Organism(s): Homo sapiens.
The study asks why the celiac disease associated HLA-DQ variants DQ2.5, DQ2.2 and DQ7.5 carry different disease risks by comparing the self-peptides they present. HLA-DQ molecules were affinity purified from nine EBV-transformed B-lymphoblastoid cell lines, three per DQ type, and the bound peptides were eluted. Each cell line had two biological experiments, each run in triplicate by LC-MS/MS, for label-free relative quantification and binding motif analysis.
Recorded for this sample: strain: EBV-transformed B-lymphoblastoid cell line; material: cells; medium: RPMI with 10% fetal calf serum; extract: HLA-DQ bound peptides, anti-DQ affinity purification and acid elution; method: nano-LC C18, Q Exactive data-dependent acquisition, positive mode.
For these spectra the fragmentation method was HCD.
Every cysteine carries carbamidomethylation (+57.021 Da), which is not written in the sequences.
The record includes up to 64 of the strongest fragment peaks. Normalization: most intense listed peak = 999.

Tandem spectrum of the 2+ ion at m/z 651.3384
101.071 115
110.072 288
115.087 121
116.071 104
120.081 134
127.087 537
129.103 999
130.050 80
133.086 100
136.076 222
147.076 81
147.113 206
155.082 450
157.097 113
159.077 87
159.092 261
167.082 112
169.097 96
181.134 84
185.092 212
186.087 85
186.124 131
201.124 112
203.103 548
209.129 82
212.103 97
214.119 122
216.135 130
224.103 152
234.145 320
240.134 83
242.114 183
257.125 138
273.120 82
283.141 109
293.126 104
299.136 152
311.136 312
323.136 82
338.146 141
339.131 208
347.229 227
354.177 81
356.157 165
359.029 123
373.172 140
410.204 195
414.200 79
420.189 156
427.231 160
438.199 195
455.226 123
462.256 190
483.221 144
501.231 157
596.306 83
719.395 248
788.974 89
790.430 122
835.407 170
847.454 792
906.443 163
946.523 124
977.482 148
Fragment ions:
127.087,a(2)
129.103,y(1)-H2O
147.113,y(1)
155.082,b(2)
186.087,int(GAG)
214.119,a(3)
216.135,y(2)-H2O
224.103,b(3)-H2O
234.145,y(2)
242.114,b(3)
273.120,int(GAGS)
299.136,int(PSN)
338.146,b(4)-H2O
339.131,b(4)-NH3
347.229,y(3)
356.157,b(4)
373.172,int(GSLD)
427.231,a(5)
438.199,b(5)-NH3
455.226,b(5)
462.256,y(4)
719.395,y(7)
790.430,y(8)
847.454,y(9)
946.523,y(10)
Plausible peptides:
1. GPSNVGAGSLDISK: very strong, 99%
Modifications: none
Formula: C54H92N16O21
Explained intensity: 53%
Protein's organism: Homo sapiens
Order taken from the database: G1-P2, G8-L10